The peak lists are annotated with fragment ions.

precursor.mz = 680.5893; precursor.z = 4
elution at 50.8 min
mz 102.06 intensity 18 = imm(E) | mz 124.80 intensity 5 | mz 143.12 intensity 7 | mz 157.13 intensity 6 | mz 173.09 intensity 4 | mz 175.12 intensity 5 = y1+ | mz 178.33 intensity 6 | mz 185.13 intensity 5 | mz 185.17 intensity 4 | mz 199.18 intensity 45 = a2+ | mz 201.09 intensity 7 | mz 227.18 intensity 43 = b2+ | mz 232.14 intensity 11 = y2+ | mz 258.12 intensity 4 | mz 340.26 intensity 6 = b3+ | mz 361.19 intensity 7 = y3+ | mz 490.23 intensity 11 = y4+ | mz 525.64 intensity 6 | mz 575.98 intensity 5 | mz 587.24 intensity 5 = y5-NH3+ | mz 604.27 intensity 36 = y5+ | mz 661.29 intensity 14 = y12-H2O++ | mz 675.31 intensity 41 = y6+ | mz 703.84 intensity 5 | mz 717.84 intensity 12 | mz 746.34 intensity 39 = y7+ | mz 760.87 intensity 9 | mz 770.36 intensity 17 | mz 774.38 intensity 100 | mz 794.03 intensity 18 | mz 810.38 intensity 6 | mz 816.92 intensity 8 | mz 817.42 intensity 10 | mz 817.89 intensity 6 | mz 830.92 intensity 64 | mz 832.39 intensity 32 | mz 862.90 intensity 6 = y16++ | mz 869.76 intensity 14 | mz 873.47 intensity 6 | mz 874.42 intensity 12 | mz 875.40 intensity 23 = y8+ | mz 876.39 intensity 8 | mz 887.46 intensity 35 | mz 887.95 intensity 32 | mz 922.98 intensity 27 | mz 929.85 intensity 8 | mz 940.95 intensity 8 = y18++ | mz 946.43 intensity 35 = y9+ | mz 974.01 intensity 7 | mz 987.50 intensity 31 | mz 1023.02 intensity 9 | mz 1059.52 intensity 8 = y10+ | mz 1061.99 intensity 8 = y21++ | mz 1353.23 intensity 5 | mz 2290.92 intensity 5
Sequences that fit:
1. ILLAGEGGQGVQSVAEILAEAANEEGR with a calcium ion in place of two protons (+37.947 Da); the site is not settled - weak
2. ILLAGEGGQGVQSVAEIIAEAANEEGR with a calcium ion in place of two protons (+37.947 Da); the site is not settled - weak
The sequence fits with Ile and with Leu.

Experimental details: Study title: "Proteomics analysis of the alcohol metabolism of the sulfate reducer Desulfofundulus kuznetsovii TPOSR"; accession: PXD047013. Taxon: Desulfofundulus sp. TPOSR. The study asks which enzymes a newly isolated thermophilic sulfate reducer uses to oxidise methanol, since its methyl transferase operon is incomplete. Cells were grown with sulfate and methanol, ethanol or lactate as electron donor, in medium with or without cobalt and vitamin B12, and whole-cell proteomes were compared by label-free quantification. Conditions of this sample: strain: TPOSR (DSM 110707); genome: GCF_011393055.1; material: cells; treatment: lactate (20 mM) as electron donor; time: mid-exponential phase. The enzyme used for digestion was trypsin. The instrument in this experiment was Orbitrap Exploris 480; ions were fragmented by HCD.